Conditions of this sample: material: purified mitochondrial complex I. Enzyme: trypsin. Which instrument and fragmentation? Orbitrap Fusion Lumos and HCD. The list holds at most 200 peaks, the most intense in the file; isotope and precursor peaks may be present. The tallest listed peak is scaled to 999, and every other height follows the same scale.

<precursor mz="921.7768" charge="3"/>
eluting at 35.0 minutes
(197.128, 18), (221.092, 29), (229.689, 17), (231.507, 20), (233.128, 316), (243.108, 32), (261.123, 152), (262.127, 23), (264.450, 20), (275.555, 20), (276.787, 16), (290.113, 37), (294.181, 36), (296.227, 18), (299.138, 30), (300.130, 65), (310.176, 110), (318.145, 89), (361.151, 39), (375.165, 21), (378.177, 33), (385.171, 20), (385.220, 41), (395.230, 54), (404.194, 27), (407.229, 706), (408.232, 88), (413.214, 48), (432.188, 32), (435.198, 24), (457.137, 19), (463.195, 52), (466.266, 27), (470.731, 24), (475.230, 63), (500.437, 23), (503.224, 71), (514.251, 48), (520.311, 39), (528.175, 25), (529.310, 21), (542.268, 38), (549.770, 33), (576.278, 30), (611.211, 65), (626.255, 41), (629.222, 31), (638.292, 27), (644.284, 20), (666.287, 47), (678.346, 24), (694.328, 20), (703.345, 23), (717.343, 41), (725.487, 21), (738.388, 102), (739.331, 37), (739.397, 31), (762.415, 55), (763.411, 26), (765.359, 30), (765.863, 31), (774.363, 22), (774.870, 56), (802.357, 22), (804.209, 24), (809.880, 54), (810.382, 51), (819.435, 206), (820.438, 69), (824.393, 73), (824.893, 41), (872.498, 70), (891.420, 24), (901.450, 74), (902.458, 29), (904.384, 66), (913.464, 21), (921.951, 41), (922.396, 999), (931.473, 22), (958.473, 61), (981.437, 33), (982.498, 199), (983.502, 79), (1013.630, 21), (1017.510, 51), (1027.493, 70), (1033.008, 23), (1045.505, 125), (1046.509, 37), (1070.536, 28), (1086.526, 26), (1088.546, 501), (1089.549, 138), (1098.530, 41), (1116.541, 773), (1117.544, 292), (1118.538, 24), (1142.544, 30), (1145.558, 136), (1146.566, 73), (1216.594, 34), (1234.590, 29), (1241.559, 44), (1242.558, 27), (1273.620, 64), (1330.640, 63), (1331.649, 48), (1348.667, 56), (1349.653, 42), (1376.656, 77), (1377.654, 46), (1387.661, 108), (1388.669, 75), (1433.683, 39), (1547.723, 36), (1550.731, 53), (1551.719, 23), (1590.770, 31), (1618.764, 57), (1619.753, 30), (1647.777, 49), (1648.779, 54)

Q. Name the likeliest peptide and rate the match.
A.
#1 SGSGPRPVYGSAPYGGGAYYGGGGAIPYK (high)

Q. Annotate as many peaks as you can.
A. 197.128 (internal-PV), 221.092 (internal-YG), 233.128 (internal-PY-CO), 243.108 (internal-GGGA), 261.123 (internal-PY), 262.127 (internal-PY 13C), 310.176 (y2+), 318.145 (internal-PYG), 375.165 (internal-PYGG), 407.229 (y3+), 408.232 (internal-GPRP), 432.188 (internal-PYGGG), 470.731 (b10-H2O++), 503.224 (internal-PYGGGA), 514.251 (b11-H2O++), 520.311 (y4+), 542.268 (b6+), 549.770 (b12-H2O++), 694.328 (y15++), 717.343 (b15++), 738.388 (b8+), 739.397 (b8+ 13C), 762.415 (y8+), 763.411 (y8+ 13C), 765.359 (b17-H2O++), 765.863 (b17-H2O++ 13C), 774.363 (b17++), 809.880 (b18++), 810.382 (b18++ 13C), 819.435 (y9+), 820.438 (y9+ 13C), 824.393 (y17++), 824.893 (y17++ 13C), 891.420 (b19++), 901.450 (b9+), 902.458 (b9+ 13C), 958.473 (b10+), 982.498 (y10+), 983.502 (y10+ 13C), 1017.510 (a11+), 1027.493 (b11-H2O+), 1045.505 (b11+), 1046.509 (b11+ 13C), 1088.546 (a12+), 1089.549 (a12+ 13C), 1098.530 (b12-H2O+), 1116.541 (b12+), 1117.544 (b12+ 13C), 1118.538 (b12+ 13C2), 1145.558 (y11+), 1146.566 (y11+ 13C), 1216.594 (y12+), 1273.620 (y13+), 1330.640 (y14+), 1331.649 (y14+ 13C), 1348.667 (a14+), 1376.656 (b14+), 1377.654 (b14+ 13C), 1387.661 (y15+), 1388.669 (y15+ 13C), 1433.683 (b15+), 1547.723 (b17+), 1550.731 (y16+), 1590.770 (a18+), 1618.764 (b18+), 1647.777 (y17+), 1648.779 (y17+ 13C)

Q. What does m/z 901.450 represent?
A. For m/z 901.450, the assignment is b9+: the first 9 residues (SGSGPRPVY), charge 1+.

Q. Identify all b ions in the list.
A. b6, b8, b9, b10, b11, b12, b14, b15, b17, b18 and b19.

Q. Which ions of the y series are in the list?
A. y2, y3, y4, y8, y9, y10, y11, y12, y13, y14, y15, y16 and y17.